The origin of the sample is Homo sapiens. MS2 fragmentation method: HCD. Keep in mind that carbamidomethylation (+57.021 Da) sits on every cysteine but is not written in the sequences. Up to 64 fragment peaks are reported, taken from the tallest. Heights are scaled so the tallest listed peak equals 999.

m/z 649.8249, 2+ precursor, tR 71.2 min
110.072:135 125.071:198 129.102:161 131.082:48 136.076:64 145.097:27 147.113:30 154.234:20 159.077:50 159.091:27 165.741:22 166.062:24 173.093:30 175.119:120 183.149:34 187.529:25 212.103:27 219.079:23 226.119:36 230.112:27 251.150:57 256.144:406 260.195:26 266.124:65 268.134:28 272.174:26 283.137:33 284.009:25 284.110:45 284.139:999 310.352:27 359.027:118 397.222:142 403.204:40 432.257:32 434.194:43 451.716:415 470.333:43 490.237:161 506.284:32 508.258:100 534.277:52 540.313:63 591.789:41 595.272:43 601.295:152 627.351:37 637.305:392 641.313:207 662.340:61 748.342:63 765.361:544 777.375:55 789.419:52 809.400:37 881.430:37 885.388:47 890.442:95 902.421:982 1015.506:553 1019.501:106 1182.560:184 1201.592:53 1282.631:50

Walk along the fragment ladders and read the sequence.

Charge 2+ and m/z 649.8249 put the neutral mass of the precursor at 1297.635 Da.

y series (read from the C-terminus; start 19.018, water plus a proton):
y1 175.119: +156.101 = R
y3 403.204: +228.085 = a gap (could be M + P, or N + N, in either order)
y4 490.237: +87.033 = S
y5 637.305: +147.068 = F
y6 765.361: +128.056 = Q
y7 902.421: +137.060 = H
y8 1015.506: +113.085 = L/I
y9 1201.592: +186.086 = W
The gap from the last y ion to the whole peptide (MH+) is 97.05, which corresponds to P

Start at 1.007 (a proton) and follow the b series from the N-terminus:
b2 284.139: +283.132 = a gap (could be P + W, in either order)
b3 397.222: +113.083 = L/I
b4 534.277: +137.055 = H
b5 662.340: +128.063 = Q
b6 809.400: +147.060 = F

What the steps support is PWLHQFS[228.085]R; they leave the rest open. L is written for L/I.

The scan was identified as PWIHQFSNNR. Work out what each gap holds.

The gap of 228.085 is NN, calculated 228.086.
Its calculated mass is 1297.632 Da, and the precursor gives 1297.635.

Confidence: 99%
Annotation:
- imm. H, 110.072
- imm. W, 159.091
- y1, 175.119
- internal-IH, 251.150
- a2, 256.144
- b2-H2O, 266.124
- b2, 284.139
- b3, 397.222
- y3, 403.204
- y7 2+, 451.716
- y4, 490.237
- a4, 506.284
- y8 2+, 508.258
- b4, 534.277
- y9 2+, 601.295
- y5, 637.305
- precursor-NH3 2+, 641.313
- b5, 662.340
- y6-NH3, 748.342
- y6, 765.361
- b6, 809.400
- y7-NH3, 885.388
- y7, 902.421
- y8, 1015.506
- y9, 1201.592